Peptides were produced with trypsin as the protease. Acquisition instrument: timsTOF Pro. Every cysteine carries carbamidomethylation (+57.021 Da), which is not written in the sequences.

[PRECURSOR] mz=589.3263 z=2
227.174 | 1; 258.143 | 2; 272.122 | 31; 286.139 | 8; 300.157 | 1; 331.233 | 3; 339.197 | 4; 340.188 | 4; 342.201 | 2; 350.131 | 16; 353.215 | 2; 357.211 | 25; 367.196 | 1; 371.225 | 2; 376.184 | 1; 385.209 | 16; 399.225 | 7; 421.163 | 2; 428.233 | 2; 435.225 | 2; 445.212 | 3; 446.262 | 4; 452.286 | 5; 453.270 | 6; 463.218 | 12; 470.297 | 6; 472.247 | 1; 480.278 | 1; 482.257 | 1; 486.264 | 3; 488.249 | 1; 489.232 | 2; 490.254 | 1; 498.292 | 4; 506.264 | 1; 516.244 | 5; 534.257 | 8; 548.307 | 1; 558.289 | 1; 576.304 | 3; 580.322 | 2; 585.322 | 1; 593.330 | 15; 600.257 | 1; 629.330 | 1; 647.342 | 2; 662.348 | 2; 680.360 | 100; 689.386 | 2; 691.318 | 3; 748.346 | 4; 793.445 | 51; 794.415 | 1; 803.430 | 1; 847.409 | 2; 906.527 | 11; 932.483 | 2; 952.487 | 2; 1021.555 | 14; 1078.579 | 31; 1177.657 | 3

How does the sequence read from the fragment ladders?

Charge 2+ and m/z 589.3263 put the neutral mass of the precursor at 1176.638 Da.

y ions: C-terminus first, starting mass water plus a proton (19.018):
y? 331.233: +312.215 = a mass that would fit R + R
y? 446.262: +115.029 = D
y? 593.330: +147.068 = F
y? 680.360: +87.030 = S
y? 793.445: +113.085 = L/I
y? 906.527: +113.082 = L/I
y? 1021.555: +115.028 = D
y? 1078.579: +57.024 = G
Remaining mass between the last y ion and MH+: 99.07 = V

b series | from N-terminus | start H+ (1.007):
b? 272.122: +271.115 = a gap that could be D + R
b? 385.209: +113.087 = L/I
b? 498.292: +113.083 = L/I
b? 585.322: +87.030 = S
b? 847.409: +262.087 = a gap that could be D + F, or M + M
Beyond the last b ion, up to the whole peptide (MH+, less water): 312.23 = a gap of unknown composition

So far the sequence reads VGDLLSFD[312.215 Da], with masses in place of the unread parts. Any L could be I.

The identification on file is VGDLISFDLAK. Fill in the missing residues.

312.215 = LAK (calculated 312.216)
The whole peptide comes to 1176.639 Da, against 1176.638 measured.

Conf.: very high
Fragment assignments: 331.233 y3+ | 446.262 y4+ | 593.330 y5+ | 680.360 y6+ | 793.445 y7+ | 906.527 y8+ | 1021.555 y9+ | 1078.579 y10+ | 272.122 b3+ | 385.209 b4+ | 498.292 b5+ | 585.322 b6+ | 847.409 b8+ | 576.304 y5-NH3+ | 662.348 y6-H2O+ | 367.196 b4-H2O+ | 480.278 b5-H2O+ | 357.211 a4+ | 470.297 a5+ | 580.322 precursor-H2O++ | 227.174 internal LI | 286.139 internal GDL | 300.157 internal DLA | 342.201 internal DLI | 350.131 internal SFD | 376.184 internal FDL | 399.225 internal GDLI | 463.218 internal ISFD